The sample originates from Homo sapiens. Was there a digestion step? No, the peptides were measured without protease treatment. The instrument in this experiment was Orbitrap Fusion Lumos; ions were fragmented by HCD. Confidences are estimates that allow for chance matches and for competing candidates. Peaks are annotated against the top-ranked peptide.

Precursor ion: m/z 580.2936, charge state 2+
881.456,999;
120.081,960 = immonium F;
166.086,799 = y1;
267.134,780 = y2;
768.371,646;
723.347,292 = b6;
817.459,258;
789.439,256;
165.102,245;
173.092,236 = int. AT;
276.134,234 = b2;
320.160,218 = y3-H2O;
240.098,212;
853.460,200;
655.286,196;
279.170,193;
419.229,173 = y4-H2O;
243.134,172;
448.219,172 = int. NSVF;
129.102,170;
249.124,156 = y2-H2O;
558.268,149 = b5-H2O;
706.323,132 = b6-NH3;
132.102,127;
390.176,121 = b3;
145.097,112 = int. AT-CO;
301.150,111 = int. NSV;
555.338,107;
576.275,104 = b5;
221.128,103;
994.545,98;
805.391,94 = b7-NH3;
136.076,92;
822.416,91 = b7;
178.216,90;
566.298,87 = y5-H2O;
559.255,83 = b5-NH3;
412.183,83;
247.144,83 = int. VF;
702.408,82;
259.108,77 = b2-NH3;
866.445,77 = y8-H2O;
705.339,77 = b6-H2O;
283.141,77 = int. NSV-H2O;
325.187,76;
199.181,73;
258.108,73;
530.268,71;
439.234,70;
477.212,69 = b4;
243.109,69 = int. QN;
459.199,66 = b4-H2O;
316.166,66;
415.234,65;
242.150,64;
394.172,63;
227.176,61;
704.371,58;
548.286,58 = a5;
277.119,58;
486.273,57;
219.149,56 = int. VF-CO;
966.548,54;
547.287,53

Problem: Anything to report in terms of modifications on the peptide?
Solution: No, none.

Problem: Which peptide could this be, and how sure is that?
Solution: FQNSVFVATF (confidence 99%)

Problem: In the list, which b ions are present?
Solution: b2, b3, b4, b5, b6 and b7.

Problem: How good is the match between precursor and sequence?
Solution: Theory gives m/z 580.2928; the error is then +1.5 ppm.

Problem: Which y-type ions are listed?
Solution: y1 and y2.

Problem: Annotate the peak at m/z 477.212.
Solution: m/z 477.212 represents b4, namely the first 4 residues (FQNS), charge 1+.